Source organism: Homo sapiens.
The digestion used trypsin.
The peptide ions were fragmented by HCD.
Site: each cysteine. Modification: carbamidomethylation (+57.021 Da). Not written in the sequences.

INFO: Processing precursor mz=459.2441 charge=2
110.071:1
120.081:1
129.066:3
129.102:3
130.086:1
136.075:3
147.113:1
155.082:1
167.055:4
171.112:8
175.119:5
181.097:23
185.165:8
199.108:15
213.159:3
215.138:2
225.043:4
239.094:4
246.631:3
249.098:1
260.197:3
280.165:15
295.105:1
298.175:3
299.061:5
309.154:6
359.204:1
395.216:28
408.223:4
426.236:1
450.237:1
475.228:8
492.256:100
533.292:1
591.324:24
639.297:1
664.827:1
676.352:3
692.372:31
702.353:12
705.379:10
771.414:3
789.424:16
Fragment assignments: {"175.119": "y1 +R", "492.256": "y4 +PGY", "246.631": "y4 2+", "591.324": "y5 +V", "692.372": "y6 +T", "789.424": "y7 +P", "395.216": "y7 2+", "129.066": "b2 +GA", "426.236": "b5 +PTV", "475.228": "y4-NH3", "771.414": "y7-H2O", "309.154": "b4-H2O", "408.223": "b5-H2O", "450.237": "p-H2O 2+", "155.082": "int. PG", "171.112": "int. PT-CO", "181.097": "int. PT-H2O", "199.108": "int. PT", "280.165": "int. PTV-H2O", "298.175": "int. PTV", "136.075": "Imm-Y"}
Proposed sequence: GAPTVPGYR
Confidence: 0.99
PTMs: none
Precursor error: -3.3 ppm
Backbone bonds with an ion: 5 of 8
Organism: Homo sapiens